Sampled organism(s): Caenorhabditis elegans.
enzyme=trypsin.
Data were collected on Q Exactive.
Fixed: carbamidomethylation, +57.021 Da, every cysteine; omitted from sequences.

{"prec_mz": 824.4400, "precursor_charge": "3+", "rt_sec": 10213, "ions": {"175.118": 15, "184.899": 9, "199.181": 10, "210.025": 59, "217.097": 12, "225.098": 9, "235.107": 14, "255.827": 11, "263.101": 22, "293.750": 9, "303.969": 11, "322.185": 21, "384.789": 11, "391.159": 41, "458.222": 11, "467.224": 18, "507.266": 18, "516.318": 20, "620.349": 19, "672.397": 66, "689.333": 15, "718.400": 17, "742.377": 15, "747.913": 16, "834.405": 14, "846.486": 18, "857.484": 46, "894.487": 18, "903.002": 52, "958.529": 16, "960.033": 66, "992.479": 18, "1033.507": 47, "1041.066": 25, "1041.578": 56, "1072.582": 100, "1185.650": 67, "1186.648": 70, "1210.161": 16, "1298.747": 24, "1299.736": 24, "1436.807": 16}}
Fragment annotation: 175.118 is y1 | 235.107 is a2 | 263.101 is b2 | 322.185 is internal LAH | 391.159 is b3 | 516.318 is y4 | 672.397 is y6 | 718.400 is y13(2+) | 857.484 is y8 | 894.487 is y17-17(2+) | 903.002 is y17(2+) | 958.529 is y9 | 1041.066 is y19(2+) | 1072.582 is y10 | 1185.650 is y11 | 1186.648 is y11 iso1 | 1298.747 is y12
Putative IDs:
  FDQYLNALAHILNTGQGVVLER (99%)
Modifications: none
Formula: C111H175N31O33
Calculated mass: 2470.2969 Da
Mass error: +0.5 ppm
Intensity explained: 55%
Backbone bonds with an ion: 12 of 21
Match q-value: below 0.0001
From protein: NADH dehydrogenase [ubiquinone] 1 alpha subcomplex subunit 10, mitochondrial (nuo-4, Q21233)